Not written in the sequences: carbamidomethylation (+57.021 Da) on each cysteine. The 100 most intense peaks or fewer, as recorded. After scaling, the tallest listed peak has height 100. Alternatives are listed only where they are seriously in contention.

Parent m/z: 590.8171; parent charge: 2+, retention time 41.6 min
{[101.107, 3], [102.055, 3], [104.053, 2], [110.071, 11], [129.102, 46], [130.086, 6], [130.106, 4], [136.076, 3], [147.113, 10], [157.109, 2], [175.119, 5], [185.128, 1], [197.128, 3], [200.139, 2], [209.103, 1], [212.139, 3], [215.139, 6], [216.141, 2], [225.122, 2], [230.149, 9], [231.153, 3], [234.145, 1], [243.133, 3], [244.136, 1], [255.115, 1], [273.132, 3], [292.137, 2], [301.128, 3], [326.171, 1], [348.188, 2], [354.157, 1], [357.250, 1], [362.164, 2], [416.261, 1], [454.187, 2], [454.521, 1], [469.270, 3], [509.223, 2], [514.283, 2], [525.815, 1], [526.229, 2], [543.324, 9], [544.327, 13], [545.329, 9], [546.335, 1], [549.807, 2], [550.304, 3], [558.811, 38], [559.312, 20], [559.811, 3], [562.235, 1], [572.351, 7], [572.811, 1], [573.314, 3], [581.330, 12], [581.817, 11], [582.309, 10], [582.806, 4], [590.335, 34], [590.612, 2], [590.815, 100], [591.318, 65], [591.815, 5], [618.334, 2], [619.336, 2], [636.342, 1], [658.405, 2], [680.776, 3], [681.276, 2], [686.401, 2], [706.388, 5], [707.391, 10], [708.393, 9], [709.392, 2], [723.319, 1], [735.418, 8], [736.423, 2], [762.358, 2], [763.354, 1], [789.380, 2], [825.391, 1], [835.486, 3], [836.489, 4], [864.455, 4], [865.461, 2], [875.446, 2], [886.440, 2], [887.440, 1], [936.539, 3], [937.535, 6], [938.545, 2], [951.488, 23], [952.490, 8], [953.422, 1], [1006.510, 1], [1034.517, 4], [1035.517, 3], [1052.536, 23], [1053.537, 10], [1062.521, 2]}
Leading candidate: KTSEYGVQLR (very strong)
Error: -4.3 ppm
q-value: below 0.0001
Peak annotations: 101.107 a1, 102.055 immonium E, 136.076 immonium Y, 157.109 y1-H2O, 175.119 y1, 212.139 b2-H2O, 230.149 b2, 231.153 b2 iso1, 416.261 y3, 572.351 y5, 581.817 prec-H2O^2+, 582.309 prec-NH3^2+, 582.806 prec-NH3^2+ iso1, 590.815 prec^2+, 591.318 prec^2+ iso1, 591.815 prec^2+ iso2, 735.418 y6, 736.423 y6 iso1, 864.455 y7, 865.461 y7 iso1, 951.488 y8, 952.490 y8 iso1, 1006.510 b9, 1034.517 y9-H2O, 1035.517 y9-H2O iso1, 1052.536 y9, 1053.537 y9 iso1

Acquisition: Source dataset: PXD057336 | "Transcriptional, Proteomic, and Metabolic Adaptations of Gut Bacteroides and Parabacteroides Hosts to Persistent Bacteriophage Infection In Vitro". For digestion, trypsin was used. Acquisition details: instrument Orbitrap Exploris 480, fragmentation HCD.